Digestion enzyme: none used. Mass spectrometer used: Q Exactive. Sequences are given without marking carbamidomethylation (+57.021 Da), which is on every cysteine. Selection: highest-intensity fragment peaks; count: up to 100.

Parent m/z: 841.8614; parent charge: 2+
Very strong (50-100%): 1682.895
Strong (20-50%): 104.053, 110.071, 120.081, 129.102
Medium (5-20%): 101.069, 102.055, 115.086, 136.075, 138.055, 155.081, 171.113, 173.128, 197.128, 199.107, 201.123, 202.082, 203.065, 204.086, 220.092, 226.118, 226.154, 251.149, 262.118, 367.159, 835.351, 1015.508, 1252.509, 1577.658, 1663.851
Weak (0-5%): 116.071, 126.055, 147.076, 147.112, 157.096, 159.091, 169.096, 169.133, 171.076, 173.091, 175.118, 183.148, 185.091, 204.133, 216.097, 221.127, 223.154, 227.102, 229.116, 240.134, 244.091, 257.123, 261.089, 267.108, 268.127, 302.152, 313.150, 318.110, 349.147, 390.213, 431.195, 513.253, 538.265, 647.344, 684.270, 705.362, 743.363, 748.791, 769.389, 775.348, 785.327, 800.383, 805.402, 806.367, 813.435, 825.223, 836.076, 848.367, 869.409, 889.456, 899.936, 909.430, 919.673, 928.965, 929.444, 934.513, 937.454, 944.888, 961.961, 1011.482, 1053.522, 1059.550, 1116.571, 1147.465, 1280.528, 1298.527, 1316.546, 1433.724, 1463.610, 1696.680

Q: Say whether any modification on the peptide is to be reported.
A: Nope.

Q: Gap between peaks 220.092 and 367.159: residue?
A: The gap equals 147.067 and corresponds to phenylalanine (F), which has a residue mass of 147.068.

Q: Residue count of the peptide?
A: 15 amino acid residues.

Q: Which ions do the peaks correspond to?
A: imm(F) (120.08), imm(M) (104.05), imm(H) (110.07), y2 (220.09), b14 (1577.66), y2-NH3 (203.07), y11 (1252.51), b2 (171.11), y2-H2O (202.08), y7 (835.35), imm(E) (102.06), y3 (367.16), b3 (302.15), b12 (1316.55), b12-H2O (1298.53), b13 (1463.61), int(GME) (318.11), y10-H2O (1147.47), y3-H2O (349.15), y14++ (785.33), b8 (848.37), b4 (431.20)

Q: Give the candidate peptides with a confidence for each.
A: LGMESCGIHETTFNS [secure]

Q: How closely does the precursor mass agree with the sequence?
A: A theoretical m/z of 841.8611 puts the error at +0.4 ppm.

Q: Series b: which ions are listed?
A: b2, b3, b4, b8, b12, b13 and b14.

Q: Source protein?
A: Actin, cytoplasmic 2 (Actg1, P63260), residues 267 to 281 (not unique: other genes encoding it, 1).